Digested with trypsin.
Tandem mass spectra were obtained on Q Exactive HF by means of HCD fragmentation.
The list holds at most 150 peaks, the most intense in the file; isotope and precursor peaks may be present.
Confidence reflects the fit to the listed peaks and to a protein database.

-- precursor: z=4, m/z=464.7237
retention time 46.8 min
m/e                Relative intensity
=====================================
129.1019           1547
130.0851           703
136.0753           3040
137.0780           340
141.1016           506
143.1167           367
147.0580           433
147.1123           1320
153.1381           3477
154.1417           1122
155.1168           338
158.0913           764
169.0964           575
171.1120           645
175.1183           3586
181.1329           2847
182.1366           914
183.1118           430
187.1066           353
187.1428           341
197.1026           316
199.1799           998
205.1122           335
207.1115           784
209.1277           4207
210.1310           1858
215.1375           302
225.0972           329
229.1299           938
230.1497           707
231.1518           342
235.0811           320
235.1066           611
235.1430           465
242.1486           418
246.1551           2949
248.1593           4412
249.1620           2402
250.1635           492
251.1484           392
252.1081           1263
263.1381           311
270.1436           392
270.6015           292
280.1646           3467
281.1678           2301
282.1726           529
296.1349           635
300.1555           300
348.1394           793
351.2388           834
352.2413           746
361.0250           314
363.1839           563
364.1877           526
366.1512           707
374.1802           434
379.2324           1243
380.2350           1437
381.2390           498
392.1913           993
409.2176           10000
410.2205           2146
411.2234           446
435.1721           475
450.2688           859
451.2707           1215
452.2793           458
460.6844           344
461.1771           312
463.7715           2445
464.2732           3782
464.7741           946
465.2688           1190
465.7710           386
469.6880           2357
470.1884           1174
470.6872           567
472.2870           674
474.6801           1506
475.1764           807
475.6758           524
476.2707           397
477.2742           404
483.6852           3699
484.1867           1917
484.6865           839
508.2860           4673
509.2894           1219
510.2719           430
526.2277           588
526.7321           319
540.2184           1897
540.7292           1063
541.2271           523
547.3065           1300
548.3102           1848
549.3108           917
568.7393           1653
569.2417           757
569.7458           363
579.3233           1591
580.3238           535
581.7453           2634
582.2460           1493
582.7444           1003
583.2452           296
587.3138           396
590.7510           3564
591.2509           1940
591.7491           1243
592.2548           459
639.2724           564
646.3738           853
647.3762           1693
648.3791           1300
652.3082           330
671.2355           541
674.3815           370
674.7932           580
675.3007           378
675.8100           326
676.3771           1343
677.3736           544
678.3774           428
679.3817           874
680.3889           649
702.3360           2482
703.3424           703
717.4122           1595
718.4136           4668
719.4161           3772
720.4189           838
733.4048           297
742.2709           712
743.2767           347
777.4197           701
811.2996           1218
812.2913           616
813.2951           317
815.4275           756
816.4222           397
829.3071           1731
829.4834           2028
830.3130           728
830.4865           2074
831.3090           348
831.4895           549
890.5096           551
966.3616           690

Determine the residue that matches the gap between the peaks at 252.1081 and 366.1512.
The difference is 114.0431, which corresponds to asparagine (N), residue mass 114.0429.

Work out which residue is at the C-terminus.
R = arginine.

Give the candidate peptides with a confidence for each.
HNNC[+71.0371]MASHLTPAVYAR (prob. 99%)

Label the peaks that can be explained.
136.0753 is immonium Y | 137.0780 is immonium Y 13C | 141.1016 is internal-PA-CO | 143.1167 is internal-AV-CO | 158.0913 is y1-NH3 | 169.0964 is internal-PA | 171.1120 is internal-AV | 175.1183 is y1 | 187.1428 is internal-LT-CO | 197.1026 is internal-SH-CO | 205.1122 is y3^2 | 207.1115 is internal-YA-CO | 215.1375 is internal-LT | 225.0972 is internal-SH | 229.1299 is y2-NH3 | 235.0811 is b2-NH3 | 235.1066 is internal-YA | 235.1430 is internal-VY-CO | 246.1551 is y2 | 251.1484 is internal-HL | 252.1081 is b2 | 263.1381 is internal-VY | 270.1436 is internal-TPA | 270.6015 is b4^2 | 296.1349 is internal-ASH | 348.1394 is b3-H2O | 366.1512 is b3 | 392.1913 is y3-NH3 | 409.2176 is y3 | 410.2205 is y3 13C | 411.2234 is y3 13C2 | 474.6801 is b8-H2O^2 | 483.6852 is b8^2 | 484.1867 is b8^2 13C | 484.6865 is b8^2 13C2 | 508.2860 is y4 | 509.2894 is y4 13C | 579.3233 is y5 | 580.3238 is y5 13C | 581.7453 is b10-H2O^2 | 582.2460 is b10-H2O^2 13C | 582.7444 is b10-H2O^2 13C2 | 583.2452 is b10-H2O^2 13C3 | 590.7510 is b10^2 | 591.2509 is b10^2 13C | 591.7491 is b10^2 13C2 | 592.2548 is b10^2 13C3 | 639.2724 is b11^2 | 671.2355 is b5 | 674.7932 is b12^2 | 675.3007 is b12^2 13C | 676.3771 is y6 | 742.2709 is b6 | 743.2767 is b6 13C | 777.4197 is y7 | 811.2996 is b7-H2O | 829.3071 is b7 | 830.3130 is b7 13C | 831.3090 is b7 13C2 | 890.5096 is y8 | 966.3616 is b8